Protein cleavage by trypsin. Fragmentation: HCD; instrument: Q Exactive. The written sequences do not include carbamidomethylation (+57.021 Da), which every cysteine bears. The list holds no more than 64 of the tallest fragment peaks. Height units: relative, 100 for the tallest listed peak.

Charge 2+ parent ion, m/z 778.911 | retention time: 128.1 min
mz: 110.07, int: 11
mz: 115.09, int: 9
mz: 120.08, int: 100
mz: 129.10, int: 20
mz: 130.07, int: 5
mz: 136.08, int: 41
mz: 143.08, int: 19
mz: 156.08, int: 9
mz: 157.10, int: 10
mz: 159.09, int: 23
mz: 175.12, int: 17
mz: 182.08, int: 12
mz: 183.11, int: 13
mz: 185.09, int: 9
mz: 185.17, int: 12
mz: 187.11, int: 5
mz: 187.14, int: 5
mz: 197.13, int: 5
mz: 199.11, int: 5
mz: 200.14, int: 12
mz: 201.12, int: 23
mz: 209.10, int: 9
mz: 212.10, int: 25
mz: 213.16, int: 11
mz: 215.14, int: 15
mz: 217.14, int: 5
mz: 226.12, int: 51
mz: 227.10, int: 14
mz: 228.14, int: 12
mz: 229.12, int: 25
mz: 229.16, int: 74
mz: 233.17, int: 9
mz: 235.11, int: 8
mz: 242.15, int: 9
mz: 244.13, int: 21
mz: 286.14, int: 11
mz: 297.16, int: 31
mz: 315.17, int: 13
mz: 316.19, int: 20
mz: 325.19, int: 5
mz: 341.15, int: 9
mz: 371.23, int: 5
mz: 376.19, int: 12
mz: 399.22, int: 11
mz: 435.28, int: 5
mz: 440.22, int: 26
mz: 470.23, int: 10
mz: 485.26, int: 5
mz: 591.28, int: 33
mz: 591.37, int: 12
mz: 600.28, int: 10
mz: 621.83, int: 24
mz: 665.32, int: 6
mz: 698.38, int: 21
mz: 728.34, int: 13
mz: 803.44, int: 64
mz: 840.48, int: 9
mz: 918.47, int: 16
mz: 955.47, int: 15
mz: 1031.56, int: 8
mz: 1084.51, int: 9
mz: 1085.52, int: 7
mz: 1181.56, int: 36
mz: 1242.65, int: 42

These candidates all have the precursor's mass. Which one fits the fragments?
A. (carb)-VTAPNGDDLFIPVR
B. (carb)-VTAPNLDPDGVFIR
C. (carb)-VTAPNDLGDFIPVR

Option B.

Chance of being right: 90%
Explained peaks: 115.09 is a1, 120.08 is immonium F, 143.08 is b1, 175.12 is y1, 226.12 is b2-H2O, 244.13 is b2, 297.16 is b3-H2O, 315.17 is b3, 325.19 is PNL internal, 435.28 is y3, 440.22 is PNLD internal, 591.37 is y5, 621.83 is y11 2+, 803.44 is y7, 918.47 is y8, 1031.56 is y9, 1242.65 is y11